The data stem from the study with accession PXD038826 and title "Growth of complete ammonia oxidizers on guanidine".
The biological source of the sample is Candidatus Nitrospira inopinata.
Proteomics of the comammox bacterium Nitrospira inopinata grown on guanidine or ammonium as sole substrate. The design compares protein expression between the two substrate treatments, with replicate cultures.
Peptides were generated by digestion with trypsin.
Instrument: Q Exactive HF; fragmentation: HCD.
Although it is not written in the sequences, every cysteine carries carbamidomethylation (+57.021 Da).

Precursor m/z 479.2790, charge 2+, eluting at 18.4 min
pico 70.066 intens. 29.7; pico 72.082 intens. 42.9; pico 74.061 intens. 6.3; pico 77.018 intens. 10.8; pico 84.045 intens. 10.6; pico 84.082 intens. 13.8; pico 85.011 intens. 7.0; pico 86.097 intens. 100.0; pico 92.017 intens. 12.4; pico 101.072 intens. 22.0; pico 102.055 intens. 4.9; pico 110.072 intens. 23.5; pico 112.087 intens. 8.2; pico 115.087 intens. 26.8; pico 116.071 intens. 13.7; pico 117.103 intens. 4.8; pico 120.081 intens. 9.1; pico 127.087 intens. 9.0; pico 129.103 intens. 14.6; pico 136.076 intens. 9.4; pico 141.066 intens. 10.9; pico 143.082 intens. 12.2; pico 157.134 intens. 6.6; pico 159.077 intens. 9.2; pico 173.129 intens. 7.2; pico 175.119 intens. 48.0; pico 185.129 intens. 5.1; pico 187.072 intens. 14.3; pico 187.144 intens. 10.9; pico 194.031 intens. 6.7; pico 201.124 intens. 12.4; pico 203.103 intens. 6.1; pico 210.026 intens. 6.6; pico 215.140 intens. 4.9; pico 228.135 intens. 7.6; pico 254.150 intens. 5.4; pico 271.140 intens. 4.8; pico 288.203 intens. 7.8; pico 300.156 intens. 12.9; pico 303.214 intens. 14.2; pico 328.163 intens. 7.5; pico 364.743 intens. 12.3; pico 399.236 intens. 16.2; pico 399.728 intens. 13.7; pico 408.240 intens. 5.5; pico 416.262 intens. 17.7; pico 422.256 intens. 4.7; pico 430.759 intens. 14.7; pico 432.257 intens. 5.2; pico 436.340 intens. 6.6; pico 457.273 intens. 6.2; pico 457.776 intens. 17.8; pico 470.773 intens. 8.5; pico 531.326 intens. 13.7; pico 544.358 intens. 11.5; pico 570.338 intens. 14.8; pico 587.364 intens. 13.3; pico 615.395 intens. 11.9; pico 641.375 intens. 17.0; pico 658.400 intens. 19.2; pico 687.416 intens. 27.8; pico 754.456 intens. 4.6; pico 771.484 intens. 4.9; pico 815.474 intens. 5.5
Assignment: (carb)-VQGVVEKR
Posterior probability: 90%
Alternatives: none close
Modifications: carbamylation on the N-terminus; Monoisotopic mass: 956.5403 Da; Intensity explained: 35%; Backbone bonds with an ion: 7 of 7; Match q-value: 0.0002
Assigned peaks: 72.082 -> V immonium, 84.045 -> E-H2O immonium, 84.082 -> K-NH3 immonium, 101.072 -> Q immonium, 102.055 -> E immonium, 112.087 -> R-NH3 immonium, 115.087 -> a1, 143.082 -> b1, 175.119 -> y1, 271.140 -> b2, 303.214 -> y2, 328.163 -> b3, 399.236 -> y7-H2O^2+, 399.728 -> y7-NH3^2+, 408.240 -> y7^2+, 432.257 -> y3, 531.326 -> y4, 687.416 -> y6, 815.474 -> y7